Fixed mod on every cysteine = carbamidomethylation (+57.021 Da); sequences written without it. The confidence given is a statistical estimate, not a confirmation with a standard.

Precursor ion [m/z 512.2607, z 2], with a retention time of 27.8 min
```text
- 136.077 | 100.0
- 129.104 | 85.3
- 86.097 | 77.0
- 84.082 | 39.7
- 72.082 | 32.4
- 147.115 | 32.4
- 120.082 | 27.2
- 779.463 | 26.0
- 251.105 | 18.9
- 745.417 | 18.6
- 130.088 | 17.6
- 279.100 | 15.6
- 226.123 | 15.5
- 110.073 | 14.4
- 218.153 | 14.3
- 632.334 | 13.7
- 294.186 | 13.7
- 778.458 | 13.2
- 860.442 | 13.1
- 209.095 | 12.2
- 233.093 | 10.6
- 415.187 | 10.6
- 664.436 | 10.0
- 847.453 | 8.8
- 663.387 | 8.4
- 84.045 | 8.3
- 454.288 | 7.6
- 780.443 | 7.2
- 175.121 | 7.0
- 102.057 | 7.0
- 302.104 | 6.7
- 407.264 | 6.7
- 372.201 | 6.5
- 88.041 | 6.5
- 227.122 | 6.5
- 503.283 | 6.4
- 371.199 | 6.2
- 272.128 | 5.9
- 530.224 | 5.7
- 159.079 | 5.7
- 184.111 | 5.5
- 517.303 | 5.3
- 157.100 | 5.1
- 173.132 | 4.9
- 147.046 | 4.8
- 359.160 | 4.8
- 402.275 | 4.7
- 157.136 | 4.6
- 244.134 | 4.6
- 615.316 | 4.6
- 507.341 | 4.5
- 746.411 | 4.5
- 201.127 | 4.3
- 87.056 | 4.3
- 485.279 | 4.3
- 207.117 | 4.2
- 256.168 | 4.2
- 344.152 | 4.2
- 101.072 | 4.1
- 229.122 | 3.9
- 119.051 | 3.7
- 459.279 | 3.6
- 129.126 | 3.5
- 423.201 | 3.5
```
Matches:
1. YDIDDAIAK (99%)
Mods: none
Molecular formula: C45H70N10O17
Monoisotopic mass: 1022.4920 Da
Explained intensity: 58%
Backbone bonds with an ion: 7 of 8
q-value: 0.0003
Source protein: Plectin (PLEC, Q15149)
Residues: 4340-4348
Species: Homo sapiens
Termini: one end was not made by the enzyme
Order not shown by the fragments: A6-I7
Fragment matches:
```text
- 136.077 | 100.0 imm Y
- 129.104 | 85.3 y(1)-H2O
- 86.097 | 77.0 imm L/I
- 84.082 | 39.7 imm K-NH3
- 72.082 | 32.4 ?
- 147.115 | 32.4 y(1)
- 120.082 | 27.2 ?
- 779.463 | 26.0 ?
- 251.105 | 18.9 a(2)
- 745.417 | 18.6 y(7)
- 130.088 | 17.6 y(1)-NH3
- 279.100 | 15.6 b(2)
- 226.123 | 15.5 ?
- 110.073 | 14.4 ?
- 218.153 | 14.3 y(2)
- 632.334 | 13.7 y(6)
- 294.186 | 13.7 ?
- 778.458 | 13.2 ?
- 860.442 | 13.1 y(8)
- 209.095 | 12.2 ?
- 233.093 | 10.6 ?
- 415.187 | 10.6 internal-IDDA
- 664.436 | 10.0 ?
- 847.453 | 8.8 ?
- 663.387 | 8.4 ?
- 84.045 | 8.3 ?
- 454.288 | 7.6 ?
- 780.443 | 7.2 ?
- 175.121 | 7.0 ?
- 102.057 | 7.0 ?
- 302.104 | 6.7 internal-DDA
- 407.264 | 6.7 ?
- 372.201 | 6.5 ?
- 88.041 | 6.5 imm D
- 227.122 | 6.5 ?
- 503.283 | 6.4 ?
- 371.199 | 6.2 internal-DAIA
- 272.128 | 5.9 ?
- 530.224 | 5.7 ?
- 159.079 | 5.7 ?
- 184.111 | 5.5 ?
- 517.303 | 5.3 y(5)
- 157.100 | 5.1 ?
- 173.132 | 4.9 ?
- 147.046 | 4.8 ?
- 359.160 | 4.8 ?
- 402.275 | 4.7 y(4)
- 157.136 | 4.6 ?
- 244.134 | 4.6 ?
- 615.316 | 4.6 ?
- 507.341 | 4.5 ?
- 746.411 | 4.5 ?
- 201.127 | 4.3 y(2)-NH3
- 87.056 | 4.3 ?
- 485.279 | 4.3 ?
- 207.117 | 4.2 ?
- 256.168 | 4.2 internal-AIA
- 344.152 | 4.2 internal-DID
- 101.072 | 4.1 ?
- 229.122 | 3.9 ?
- 119.051 | 3.7 ?
- 459.279 | 3.6 ?
- 129.126 | 3.5 ?
- 423.201 | 3.5 ?
```

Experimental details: The sample was prepared from Homo sapiens. The sample: strain: HK-2; material: cells. Protease: trypsin. How were the spectra acquired? On Q Exactive, using HCD.